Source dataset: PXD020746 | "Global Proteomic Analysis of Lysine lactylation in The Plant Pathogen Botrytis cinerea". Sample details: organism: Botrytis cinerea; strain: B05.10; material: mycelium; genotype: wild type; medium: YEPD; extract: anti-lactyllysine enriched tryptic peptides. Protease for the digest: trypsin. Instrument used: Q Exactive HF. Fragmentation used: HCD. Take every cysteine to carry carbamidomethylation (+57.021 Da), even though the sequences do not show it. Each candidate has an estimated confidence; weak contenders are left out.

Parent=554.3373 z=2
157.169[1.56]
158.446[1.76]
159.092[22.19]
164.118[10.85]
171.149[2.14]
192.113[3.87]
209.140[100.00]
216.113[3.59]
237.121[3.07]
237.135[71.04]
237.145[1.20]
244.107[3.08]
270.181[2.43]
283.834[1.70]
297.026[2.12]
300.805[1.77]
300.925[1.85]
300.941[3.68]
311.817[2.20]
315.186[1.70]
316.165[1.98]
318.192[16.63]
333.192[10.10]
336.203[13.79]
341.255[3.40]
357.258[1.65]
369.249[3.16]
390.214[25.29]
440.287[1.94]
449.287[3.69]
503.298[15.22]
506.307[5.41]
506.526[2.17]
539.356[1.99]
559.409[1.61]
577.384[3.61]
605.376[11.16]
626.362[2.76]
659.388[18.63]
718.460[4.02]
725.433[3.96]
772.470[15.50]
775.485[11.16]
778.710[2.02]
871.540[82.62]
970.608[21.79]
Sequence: HVVLGVIGWK [very high, 99%]
Modified residues: none | Chemical formula: C54H86N14O11 | Error: -0.0 ppm | Bond coverage: 8 of 9 | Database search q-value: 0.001 | Residues whose order the peaks leave open: W9-K10
Fragment matches:
m/z 159.092: Imm-W
m/z 209.140: a2
m/z 216.113: internal GW-CO
m/z 237.135: b2
m/z 244.107: internal GW
m/z 270.181: internal VLG
m/z 316.165: y2-NH3
m/z 318.192: b3-H2O
m/z 333.192: y2
m/z 336.203: b3
m/z 369.249: internal VVLG
m/z 390.214: y3
m/z 449.287: b4
m/z 503.298: y4
m/z 506.307: b5
m/z 577.384: a6
m/z 605.376: b6
m/z 659.388: y6
m/z 718.460: b7
m/z 772.470: y7
m/z 775.485: b8
m/z 871.540: y8
m/z 970.608: y9